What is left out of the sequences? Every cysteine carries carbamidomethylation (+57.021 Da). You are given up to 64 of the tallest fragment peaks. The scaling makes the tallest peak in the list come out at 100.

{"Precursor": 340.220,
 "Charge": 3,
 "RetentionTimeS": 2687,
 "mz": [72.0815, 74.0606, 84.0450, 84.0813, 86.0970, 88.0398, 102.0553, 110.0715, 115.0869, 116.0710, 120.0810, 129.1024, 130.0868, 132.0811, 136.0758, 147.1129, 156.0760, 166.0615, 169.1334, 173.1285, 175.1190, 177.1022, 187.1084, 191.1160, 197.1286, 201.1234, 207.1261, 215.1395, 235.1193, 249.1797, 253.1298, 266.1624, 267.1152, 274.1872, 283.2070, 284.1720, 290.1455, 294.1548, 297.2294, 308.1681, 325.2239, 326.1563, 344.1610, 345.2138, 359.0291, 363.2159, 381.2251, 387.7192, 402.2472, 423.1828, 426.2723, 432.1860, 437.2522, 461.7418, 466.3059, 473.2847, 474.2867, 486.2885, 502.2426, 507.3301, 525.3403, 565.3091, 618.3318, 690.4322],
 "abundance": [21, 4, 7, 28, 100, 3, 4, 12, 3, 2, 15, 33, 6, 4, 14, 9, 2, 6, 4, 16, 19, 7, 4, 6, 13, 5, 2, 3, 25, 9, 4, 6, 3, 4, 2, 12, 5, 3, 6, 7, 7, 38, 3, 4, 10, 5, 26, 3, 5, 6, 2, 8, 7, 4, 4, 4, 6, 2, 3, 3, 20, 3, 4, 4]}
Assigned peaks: y1 +K 147.1129, y1 2+ 74.0606, y2 +H 284.1720, y3 +P 381.2251, y3 2+ 191.1160, y6 +PVL 690.4322, y8 2+ +LK 466.3059, b2 +SL 201.1234, b4 +KP 426.2723, b5 +V 525.3403, y1-H2O 129.1024, y1-NH3 130.0868, y2-H2O 266.1624, y3-H2O 363.2159, b5-H2O 507.3301, a2 173.1285, internal PV-CO 169.1334, internal PV 197.1286, internal PH-CO 207.1261, internal PH 235.1193, internal KPV 325.2239, immonium V 72.0815, immonium K-NH3 84.0813, immonium L/I 86.0970, immonium H 110.0715
Likeliest peptide: SLKPVLPHK (99%)
Chemical formula: C48H83N13O11 | Calculated monoisotopic mass: 1017.6335 Da | Explained intensity: 60% | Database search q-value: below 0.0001 | From protein: DNA ligase 3 (LIG3, P49916) | Residues: 529-537 | Organism: Homo sapiens

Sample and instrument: The sample under study is from Homo sapiens. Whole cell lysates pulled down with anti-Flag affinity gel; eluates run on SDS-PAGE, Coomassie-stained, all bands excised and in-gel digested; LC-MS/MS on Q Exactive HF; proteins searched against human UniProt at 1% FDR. Digestion protease: trypsin. Spectra from Q Exactive HF, fragmentation method HCD.